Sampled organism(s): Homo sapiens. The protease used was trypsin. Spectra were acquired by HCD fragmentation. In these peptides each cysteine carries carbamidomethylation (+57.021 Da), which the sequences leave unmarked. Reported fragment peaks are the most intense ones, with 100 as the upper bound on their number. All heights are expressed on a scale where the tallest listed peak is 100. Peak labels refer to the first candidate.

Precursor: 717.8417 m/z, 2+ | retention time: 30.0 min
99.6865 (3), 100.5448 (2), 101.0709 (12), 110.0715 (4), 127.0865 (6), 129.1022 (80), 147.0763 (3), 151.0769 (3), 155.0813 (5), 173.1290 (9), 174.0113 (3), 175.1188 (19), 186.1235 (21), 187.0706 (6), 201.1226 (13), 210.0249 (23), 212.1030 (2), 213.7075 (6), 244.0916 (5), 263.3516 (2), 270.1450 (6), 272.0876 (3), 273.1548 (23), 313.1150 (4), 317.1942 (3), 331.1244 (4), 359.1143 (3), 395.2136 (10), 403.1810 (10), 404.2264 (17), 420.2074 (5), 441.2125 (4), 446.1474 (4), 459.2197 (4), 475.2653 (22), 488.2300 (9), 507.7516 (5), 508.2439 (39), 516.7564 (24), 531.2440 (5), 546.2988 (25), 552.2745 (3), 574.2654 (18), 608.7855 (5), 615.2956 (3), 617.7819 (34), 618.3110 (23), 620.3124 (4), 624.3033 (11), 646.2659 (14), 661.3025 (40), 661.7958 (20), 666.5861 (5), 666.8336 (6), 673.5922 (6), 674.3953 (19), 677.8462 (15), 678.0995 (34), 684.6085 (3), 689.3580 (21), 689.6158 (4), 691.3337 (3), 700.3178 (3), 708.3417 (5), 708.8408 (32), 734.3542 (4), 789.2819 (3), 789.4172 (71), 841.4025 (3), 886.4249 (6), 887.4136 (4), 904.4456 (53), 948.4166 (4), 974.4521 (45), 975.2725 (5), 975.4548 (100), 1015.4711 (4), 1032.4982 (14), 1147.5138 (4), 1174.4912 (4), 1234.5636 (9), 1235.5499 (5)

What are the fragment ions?
y1 (175.1188) | y3 (317.1942) | y4 (404.2264) | y5 (475.2653) | y6 (546.2988) | y7 (674.3953) | y8 (789.4172) | y8(2+) (395.2136) | y9 (904.4456) | y10 (1032.4982) | y10(2+) (516.7564) | y11 (1147.5138) | y11(2+) (574.2654) | y12 (1234.5636) | y12(2+) (617.7819) | y13(2+) (661.3025) | b2 (201.1226) | b4 (403.1810) | b5 (531.2440) | b6 (646.2659) | y9-H2O (886.4249) | y9-NH3 (887.4136) | y10-NH3 (1015.4711) | y10-H2O(2+) (507.7516) | y10-NH3(2+) (508.2439) | y12-H2O(2+) (608.7855) | b3-H2O (270.1450) | a2 (173.1290) | prec-H2O(2+) (708.8408) | internal DQ (244.0916) | internal SDQ-H2O (313.1150) | internal SDQ (331.1244) | internal SDQN(deam) (446.1474) | immonium Q (101.0709)

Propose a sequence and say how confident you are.
LSSDQN(deam)DKAASAAR (prob. 99%)

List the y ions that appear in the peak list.
y1, y3, y4, y5, y6, y7, y8, y9, y10, y11, y12 and y13.